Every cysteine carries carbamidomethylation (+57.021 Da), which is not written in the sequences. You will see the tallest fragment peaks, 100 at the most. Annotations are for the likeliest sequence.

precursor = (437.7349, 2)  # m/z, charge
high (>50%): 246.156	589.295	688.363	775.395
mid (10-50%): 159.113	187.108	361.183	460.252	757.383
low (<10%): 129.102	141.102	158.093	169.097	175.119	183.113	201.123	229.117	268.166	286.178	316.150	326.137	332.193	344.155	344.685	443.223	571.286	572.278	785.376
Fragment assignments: 175.12 y1, 246.16 y2, 361.18 y3, 460.25 y4, 589.30 y5, 688.36 y6, 344.69 y6 2+, 775.40 y7, 187.11 b2, 286.18 b3, 158.09 y1-NH3, 344.16 y3-NH3, 443.22 y4-NH3, 571.29 y5-H2O, 757.38 y7-H2O, 169.10 b2-H2O, 268.17 b3-H2O, 159.11 a2, 201.12 int VE-CO, 229.12 int VE, 316.15 int SVE
Best candidate: VSVEVDAR
Confidence: 0.99
Modified residues: none; Elemental formula: C36H63N11O14; Monoisotopic mass: 873.4556 Da; Error: -0.4 ppm; Share of listed intensity explained: 97%; Cleavages seen: 7 of 7; Measured neutral mass: 873.455 Da; Order not shown by the fragments: none

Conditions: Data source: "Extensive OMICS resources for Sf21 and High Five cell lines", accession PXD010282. The study's record names Spodoptera frugiperda and Trichoplusia ni. Recorded for this sample: strain: High Five; material: cells; extract: tryptic peptides, high pH reversed-phase prefractionated; method: MaxQuant Andromeda peak list, HCD FTMS. The enzyme used for digestion was trypsin. Fragment m/z values are singly charged equivalents where a charge could be assigned, and as recorded otherwise.